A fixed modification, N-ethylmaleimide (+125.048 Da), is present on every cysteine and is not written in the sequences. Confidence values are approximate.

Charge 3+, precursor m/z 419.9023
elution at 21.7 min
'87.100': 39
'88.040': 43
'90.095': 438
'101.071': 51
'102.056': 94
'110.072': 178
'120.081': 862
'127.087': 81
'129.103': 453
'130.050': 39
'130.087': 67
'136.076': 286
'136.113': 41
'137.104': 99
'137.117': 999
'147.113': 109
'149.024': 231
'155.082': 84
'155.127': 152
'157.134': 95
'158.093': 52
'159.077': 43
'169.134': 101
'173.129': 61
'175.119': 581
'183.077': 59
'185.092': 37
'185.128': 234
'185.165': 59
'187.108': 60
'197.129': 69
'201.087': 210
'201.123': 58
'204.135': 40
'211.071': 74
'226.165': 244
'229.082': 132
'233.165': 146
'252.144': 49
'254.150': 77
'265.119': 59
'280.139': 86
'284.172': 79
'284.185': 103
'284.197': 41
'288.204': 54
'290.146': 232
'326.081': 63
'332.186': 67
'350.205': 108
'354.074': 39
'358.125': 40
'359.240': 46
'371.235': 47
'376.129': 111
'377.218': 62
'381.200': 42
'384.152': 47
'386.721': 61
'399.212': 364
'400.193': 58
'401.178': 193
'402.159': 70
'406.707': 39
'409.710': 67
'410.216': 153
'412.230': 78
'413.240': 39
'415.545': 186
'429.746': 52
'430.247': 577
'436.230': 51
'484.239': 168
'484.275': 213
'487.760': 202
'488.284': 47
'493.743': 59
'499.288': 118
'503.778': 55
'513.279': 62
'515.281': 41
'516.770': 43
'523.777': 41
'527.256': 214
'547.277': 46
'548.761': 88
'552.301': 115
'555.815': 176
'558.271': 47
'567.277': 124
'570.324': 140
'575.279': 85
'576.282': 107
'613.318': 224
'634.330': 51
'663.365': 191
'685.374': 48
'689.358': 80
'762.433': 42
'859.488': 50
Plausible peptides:
* FK(+8.01)DPVK(+8.01)DGEAK(+8.01) 0.99
Mods: a heavy SILAC label on K2, a heavy SILAC label on K6 and a heavy SILAC label on K11
Theoretical neutral mass: 1256.6827 Da
Precursor error: +1.9 ppm
Bonds covered: 9 of 10
Protein: V-type proton ATPase catalytic subunit A isoform 2 (Vha68-2, Q27331)
Organism: Drosophila melanogaster
Fragment ions: 88.04 is immonium D; 102.06 is immonium E; 120.08 is immonium F; 137.12 is y1-H2O; 155.13 is y1; 226.17 is y2; 284.19 is b2; 332.19 is y6++; 381.20 is b3-H2O; 399.21 is b3; 412.23 is y4; 430.25 is y8++; 487.76 is y9++; 516.77 is b9++; 527.26 is y5; 555.82 is y10++; 634.33 is int. PVK(+8.01)DGE; 663.37 is y6; 762.43 is y7; 859.49 is y8

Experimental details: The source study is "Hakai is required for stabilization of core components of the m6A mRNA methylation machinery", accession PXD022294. This one is from Drosophila melanogaster. The sample: strain: S2R+; material: cells; silac mix: Hakai knockdown (heavy) vs lacZ control knockdown (light), forward. The protease here was trypsin. Recorded with HCD fragmentation (instrument: Q Exactive Plus).